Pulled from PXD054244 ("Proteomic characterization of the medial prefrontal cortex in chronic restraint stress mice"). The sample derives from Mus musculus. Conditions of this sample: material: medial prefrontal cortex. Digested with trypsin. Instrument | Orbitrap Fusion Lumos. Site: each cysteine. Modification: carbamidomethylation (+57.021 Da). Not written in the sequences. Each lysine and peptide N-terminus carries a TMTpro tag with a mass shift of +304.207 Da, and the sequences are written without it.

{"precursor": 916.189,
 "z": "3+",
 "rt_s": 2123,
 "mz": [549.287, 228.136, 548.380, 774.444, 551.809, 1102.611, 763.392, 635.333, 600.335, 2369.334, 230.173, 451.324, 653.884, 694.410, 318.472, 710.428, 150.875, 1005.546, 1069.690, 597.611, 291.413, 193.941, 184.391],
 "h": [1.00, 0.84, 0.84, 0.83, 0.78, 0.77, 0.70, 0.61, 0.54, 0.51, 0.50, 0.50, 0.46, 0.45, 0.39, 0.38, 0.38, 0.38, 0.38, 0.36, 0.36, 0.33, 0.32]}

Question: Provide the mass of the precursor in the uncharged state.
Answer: The expression (m/z − 1.00728) × 3 evaluates to 2745.545 Da.

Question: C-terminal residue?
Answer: Lysine [K].

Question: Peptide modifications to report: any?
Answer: No.

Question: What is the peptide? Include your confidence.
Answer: EDPKVELQPPPDVENK, 0.99

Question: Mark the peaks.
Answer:
451.32,y1
694.41,y3
1005.55,y6
1102.61,y7
551.81,y7^2
600.34,y8^2
549.29,b2
653.88,b6^2
710.43,b7^2
774.44,b8^2

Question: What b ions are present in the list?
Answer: b2, b6, b7 and b8.

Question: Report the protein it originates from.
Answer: MAP7 domain-containing protein 2 (Map7d2, A2AG50), residues 609 to 624.